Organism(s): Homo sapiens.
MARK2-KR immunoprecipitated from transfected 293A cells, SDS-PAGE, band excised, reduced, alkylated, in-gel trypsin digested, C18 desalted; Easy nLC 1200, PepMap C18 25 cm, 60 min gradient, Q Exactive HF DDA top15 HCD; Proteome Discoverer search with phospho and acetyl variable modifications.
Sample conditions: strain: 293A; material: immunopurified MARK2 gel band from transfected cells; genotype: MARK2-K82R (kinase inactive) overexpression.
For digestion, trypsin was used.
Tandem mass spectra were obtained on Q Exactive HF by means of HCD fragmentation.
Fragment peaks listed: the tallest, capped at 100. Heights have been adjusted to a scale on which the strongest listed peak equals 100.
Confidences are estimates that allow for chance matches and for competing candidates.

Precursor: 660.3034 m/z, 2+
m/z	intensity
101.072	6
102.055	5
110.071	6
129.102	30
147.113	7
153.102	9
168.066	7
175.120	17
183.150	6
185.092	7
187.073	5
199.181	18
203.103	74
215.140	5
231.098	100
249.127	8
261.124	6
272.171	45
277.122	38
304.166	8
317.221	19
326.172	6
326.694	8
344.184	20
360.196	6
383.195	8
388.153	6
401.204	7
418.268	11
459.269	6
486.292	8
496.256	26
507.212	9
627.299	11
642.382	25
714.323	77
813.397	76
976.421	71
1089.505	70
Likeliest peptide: TELM(+31.99)VSMGYTR
Confidence in the match: probable
Modifications: dioxidation on M4; Chemical formula: C54H90N14O20S2; Calculated monoisotopic mass: 1318.5897 Da; Precursor error: +1.9 ppm; Intensity explained: 69%; Bonds covered: 7 of 10; Observed mass: 1318.592 Da
Ions assigned: 102.055 imm. E, 175.120 y1, 203.103 a2, 231.098 b2, 249.127 internal LM(+31.99)-CO, 277.122 internal LM(+31.99), 326.172 b3-H2O, 344.184 b3, 496.256 y4, 507.212 b4, 627.299 y5, 714.323 y6, 813.397 y7, 976.421 y8, 1089.505 y9